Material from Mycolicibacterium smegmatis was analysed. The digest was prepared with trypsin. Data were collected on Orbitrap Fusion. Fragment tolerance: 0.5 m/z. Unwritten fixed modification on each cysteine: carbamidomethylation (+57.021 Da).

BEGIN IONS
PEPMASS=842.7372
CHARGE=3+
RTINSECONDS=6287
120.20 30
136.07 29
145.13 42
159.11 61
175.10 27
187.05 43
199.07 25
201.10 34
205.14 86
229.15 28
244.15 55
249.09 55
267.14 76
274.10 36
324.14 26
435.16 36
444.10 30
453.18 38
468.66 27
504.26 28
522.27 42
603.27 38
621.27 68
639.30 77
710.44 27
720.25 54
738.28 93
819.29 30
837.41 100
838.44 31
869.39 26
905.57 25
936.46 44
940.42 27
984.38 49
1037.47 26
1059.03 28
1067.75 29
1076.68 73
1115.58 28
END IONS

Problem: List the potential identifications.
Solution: EHGESVVVFMTPEHWLSADLGSV [99%]

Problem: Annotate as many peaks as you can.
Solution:
imm F: 120.20
imm W: 159.11
y2: 205.14
b2-H2O: 249.09
b2: 267.14
b3: 324.14
b4-H2O: 435.16
b4: 453.18
b6-H2O: 621.27
b6: 639.30
a7: 710.44
b7: 738.28
b8: 837.41
b8 M+1: 838.44
b16++: 940.42
b9: 984.38
y19++: 1037.47
b19-H2O++: 1067.75
b19++: 1076.68
b10: 1115.58

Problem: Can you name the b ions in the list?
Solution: b2, b3, b4, b6, b7, b8, b9, b10, b16 and b19.

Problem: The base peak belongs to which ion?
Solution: mz=837.41; ion=b8; description=the first 8 residues (EHGESVVV), charge 1+